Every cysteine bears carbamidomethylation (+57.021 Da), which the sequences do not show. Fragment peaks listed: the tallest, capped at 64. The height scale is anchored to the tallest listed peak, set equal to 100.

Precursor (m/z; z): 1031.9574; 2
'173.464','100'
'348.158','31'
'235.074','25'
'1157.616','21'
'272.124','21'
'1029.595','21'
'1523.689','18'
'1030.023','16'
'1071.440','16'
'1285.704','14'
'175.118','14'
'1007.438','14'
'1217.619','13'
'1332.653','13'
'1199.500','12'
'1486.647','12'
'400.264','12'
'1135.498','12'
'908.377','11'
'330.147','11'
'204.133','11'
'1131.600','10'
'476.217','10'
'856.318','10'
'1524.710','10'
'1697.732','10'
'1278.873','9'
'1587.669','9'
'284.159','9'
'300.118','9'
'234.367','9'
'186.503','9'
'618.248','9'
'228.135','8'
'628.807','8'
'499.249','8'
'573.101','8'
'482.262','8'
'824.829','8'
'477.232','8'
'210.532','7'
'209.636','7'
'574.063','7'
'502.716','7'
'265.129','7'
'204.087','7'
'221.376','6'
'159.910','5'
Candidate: M[Oxidation]SIQTSSIQYENDDLM[Oxidation]R
Reliability: 99%
Mods: oxidation on M1 and oxidation on M16 | Theoretical neutral mass: 2061.8983 Da | Precursor error: +0.9 ppm | Intensity explained: 32% | Bond coverage: 8 of 16 | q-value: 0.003 | Observed mass: 2061.900 Da | Order taken from the database: M1-S2, S6-I8, E11-M16
Assignments:
  175.118 y1
  235.074 b2
  284.159 b3-CH4SO
  330.147 b3-H2O
  348.158 b3
  476.217 b4
  908.377 y7
  1007.438 y8-CH4SO
  1071.440 y8
  1135.498 y9-CH4SO
  1199.500 y9
  1486.647 y12
  1523.689 y13-CH4SO
  1697.732 y14-H2O

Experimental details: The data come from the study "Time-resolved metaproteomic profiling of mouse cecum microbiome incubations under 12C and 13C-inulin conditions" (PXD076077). Enzyme used for proteolysis: trypsin. Instrument = Orbitrap Fusion; fragmentation = HCD.